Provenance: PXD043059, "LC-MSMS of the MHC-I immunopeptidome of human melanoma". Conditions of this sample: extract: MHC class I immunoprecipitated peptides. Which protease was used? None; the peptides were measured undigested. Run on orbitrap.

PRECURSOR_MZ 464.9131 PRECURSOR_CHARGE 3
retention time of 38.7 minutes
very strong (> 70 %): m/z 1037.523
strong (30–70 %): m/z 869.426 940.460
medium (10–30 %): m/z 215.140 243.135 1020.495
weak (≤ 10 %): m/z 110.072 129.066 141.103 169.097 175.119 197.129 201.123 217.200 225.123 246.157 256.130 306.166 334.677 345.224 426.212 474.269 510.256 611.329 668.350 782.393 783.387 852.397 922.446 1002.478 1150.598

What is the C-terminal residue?
Arginine (R)

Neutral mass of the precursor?
Neutral mass: 1391.717 Da; formula: (m/z − 1.00728) × 3.

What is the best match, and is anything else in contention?
EIIPASNGHEVAR
Assignment confidence: high
Close rivals: n/a

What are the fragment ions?
110.072 is immonium H | 141.103 is internal PA-CO | 169.097 is internal PA | 175.119 is y1+ | 215.140 is a2+ | 225.123 is b2-H2O+ | 243.135 is b2+ | 246.157 is y2+ | 256.130 is internal PAS | 306.166 is y5++ | 334.677 is y6++ | 345.224 is y3+ | 426.212 is y8-H2O++ | 474.269 is y4+ | 510.256 is y10-H2O++ | 668.350 is y6+ | 852.397 is y8-NH3+ | 869.426 is y8+ | 922.446 is y9-H2O+ | 940.460 is y9+ | 1020.495 is y10-NH3+ | 1037.523 is y10+ | 1150.598 is y11+

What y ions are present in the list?
y1, y2, y3, y4, y5, y6, y8, y9, y10 and y11.

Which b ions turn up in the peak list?
b2.

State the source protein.
Lymphoid enhancer-binding factor 1 (LEF1, Q9UJU2), residues 62 to 74.

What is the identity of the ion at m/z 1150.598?
The ion y11+ gives the peak at m/z 1150.598; it corresponds to the last 11 residues (IPASNGHEVAR), charge 1+.